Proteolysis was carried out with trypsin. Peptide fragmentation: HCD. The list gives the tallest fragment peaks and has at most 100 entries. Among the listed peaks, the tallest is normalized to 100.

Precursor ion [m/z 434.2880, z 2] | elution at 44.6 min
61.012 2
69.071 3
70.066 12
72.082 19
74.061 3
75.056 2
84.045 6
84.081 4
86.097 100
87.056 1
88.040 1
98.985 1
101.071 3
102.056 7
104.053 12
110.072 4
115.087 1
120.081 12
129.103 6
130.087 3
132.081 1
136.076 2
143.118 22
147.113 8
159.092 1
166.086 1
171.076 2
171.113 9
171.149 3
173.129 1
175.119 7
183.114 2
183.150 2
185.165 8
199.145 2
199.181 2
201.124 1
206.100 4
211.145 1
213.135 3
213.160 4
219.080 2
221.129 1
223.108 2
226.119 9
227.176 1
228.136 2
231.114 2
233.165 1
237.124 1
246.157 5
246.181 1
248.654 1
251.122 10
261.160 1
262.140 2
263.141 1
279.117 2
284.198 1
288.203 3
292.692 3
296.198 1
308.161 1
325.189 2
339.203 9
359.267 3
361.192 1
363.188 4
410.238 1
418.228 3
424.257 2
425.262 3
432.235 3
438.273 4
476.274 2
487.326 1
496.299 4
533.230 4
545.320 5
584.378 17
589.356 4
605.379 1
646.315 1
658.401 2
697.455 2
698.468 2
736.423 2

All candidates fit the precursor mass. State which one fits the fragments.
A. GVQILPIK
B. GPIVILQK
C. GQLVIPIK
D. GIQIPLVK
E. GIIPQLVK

GIIPQLVK, option E.

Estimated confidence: confident
Fragment annotation: 86.097 L/I immonium, 143.118 a2, 72.082 V immonium, 584.378 y5, 70.066 P immonium, 171.113 b2, 339.203 internal IPQ, 226.119 internal PQ, 185.165 internal LV-CO, 147.113 y1, 84.045 Q-NH3 immonium, 129.103 y1-H2O, 84.081 K-NH3 immonium, 438.273 internal PQLV, 213.160 internal LV, 130.087 y1-NH3, 292.692 y5^2, 101.071 Q immonium, 359.267 y3, 199.181 internal II-CO, 697.455 y6, 183.150 internal IP-CO, 227.176 internal II, 487.326 y4, 246.181 y2, 284.198 b3, 211.145 internal IP